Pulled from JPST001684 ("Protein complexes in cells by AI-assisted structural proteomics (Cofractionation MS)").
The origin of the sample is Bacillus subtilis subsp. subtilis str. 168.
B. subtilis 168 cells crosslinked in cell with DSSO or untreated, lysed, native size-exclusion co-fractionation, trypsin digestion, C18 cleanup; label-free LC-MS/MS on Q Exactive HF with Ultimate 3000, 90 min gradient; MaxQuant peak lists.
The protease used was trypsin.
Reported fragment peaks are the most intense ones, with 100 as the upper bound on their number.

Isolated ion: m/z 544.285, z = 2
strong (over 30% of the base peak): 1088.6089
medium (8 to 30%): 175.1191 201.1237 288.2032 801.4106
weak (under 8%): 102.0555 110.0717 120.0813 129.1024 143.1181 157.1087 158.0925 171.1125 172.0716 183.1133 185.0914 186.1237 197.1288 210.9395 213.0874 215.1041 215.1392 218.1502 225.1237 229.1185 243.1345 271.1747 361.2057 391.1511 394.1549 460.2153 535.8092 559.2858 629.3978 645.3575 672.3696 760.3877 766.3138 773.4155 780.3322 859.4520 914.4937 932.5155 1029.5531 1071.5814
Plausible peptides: {"EVVDANVE[+14.0157]AK": "possible"}
Neutral mass: 1086.555 Da
Ions assigned: 102.0555 is a1, 129.1024 is y1-H2O, 201.1237 is a2, 218.1502 is y2, 229.1185 is b2, 361.2057 is y3, 645.3575 is y6, 760.3877 is y7, 859.4520 is y8